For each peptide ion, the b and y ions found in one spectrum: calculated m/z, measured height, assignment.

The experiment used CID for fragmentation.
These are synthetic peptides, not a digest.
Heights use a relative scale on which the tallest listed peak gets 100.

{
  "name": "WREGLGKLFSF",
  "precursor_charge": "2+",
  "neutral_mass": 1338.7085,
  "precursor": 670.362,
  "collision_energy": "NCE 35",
  "MZ": [253.118, 343.188, 400.187, 406.239, 414.230, 470.772, 472.230, 499.271, 513.271, 529.252, 544.306, 577.322, 587.822, 641.366, 642.336, 698.387, 699.357, 811.471, 827.452, 868.493, 940.536, 997.535, 1087.605, 1174.637],
  "relInt": [21, 17, 14, 3, 14, 47, 11, 2, 11, 9, 100, 5, 84, 10, 50, 12, 30, 7, 91, 7, 74, 9, 19, 1],
  "label": ["y2", "b2", "y3", "y7^2", "b7^2", "b8^2", "b3", "y9^2", "y4", "b4", "b9^2", "y10^2", "b10^2", "y5", "b5", "y6", "b6", "y7", "b7", "y8", "b8", "y9", "b9", "b10"]
}

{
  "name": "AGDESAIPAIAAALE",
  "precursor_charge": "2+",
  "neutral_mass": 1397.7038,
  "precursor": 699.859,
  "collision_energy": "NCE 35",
  "MZ": [261.145, 403.219, 474.256, 531.205, 587.340, 644.289, 755.430, 812.378, 868.514, 925.463, 996.500, 1067.537, 1138.574, 1251.658],
  "relInt": [2, 1, 8, 5, 2, 73, 100, 2, 7, 15, 3, 3, 8, 2],
  "label": ["y2", "y4", "y5", "b6", "y6", "b7", "y8", "b9", "y9", "b10", "b11", "b12", "b13", "b14"]
}

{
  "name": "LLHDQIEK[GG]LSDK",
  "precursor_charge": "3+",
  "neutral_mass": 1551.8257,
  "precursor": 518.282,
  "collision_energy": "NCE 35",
  "MZ": [227.175, 262.140, 304.164, 349.172, 352.701, 360.706, 364.234, 417.222, 425.227, 462.256, 473.764, 479.261, 537.793, 546.296, 595.307, 602.838, 607.320, 646.354, 663.836, 704.394, 720.404, 833.436, 849.446, 946.520, 1091.584],
  "relInt": [9, 7, 1, 26, 11, 6, 7, 9, 10, 43, 8, 14, 9, 18, 15, 19, 33, 11, 100, 69, 63, 25, 14, 2, 1],
  "label": ["b2", "y2", "b5^2", "y3", "y5^2", "b6^2", "b3", "y6^2", "b7^2", "y4", "y7^2", "b4", "y8^2", "b8^2", "y9^2", "b9^2", "b5", "b10^2", "y10^2", "y5", "b6", "y6", "b7", "y7", "b8"]
}

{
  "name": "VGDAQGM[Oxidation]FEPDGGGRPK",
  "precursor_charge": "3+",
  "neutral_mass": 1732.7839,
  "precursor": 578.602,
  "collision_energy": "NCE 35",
  "MZ": [200.637, 244.166, 257.658, 272.124, 286.169, 343.161, 392.209, 456.730, 457.288, 471.220, 514.310, 528.241, 530.265, 571.331, 603.782, 632.293, 675.277, 686.358, 696.322, 731.841, 745.820, 783.411, 789.354, 817.865, 822.345, 951.388, 1163.467],
  "relInt": [1, 3, 1, 10, 12, 9, 83, 2, 3, 16, 7, 2, 11, 19, 6, 55, 9, 10, 48, 43, 3, 43, 79, 100, 10, 26, 3],
  "label": ["y3^2", "y2", "y5^2", "b3", "y6^2", "b4", "y8^2", "y9^2", "y4", "b5", "y5", "b6", "y10^2", "y6", "y11^2", "y12^2", "b7", "y7", "y13^2", "y14^2", "b15^2", "y8", "y15^2", "y16^2", "b8", "b9", "b11"]
}

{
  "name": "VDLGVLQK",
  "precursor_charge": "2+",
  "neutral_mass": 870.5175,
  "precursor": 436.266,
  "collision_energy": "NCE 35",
  "MZ": [147.113, 215.103, 275.171, 328.187, 329.218, 385.208, 386.732, 388.255, 484.277, 487.324, 544.345, 597.361, 657.429, 725.419, 772.456],
  "relInt": [4, 43, 4, 15, 20, 5, 1, 25, 12, 9, 60, 4, 100, 8, 20],
  "label": ["y1", "b2", "y2", "b3", "y6^2", "b4", "y7^2", "y3", "b5", "y4", "y5", "b6", "y6", "b7", "y7"]
}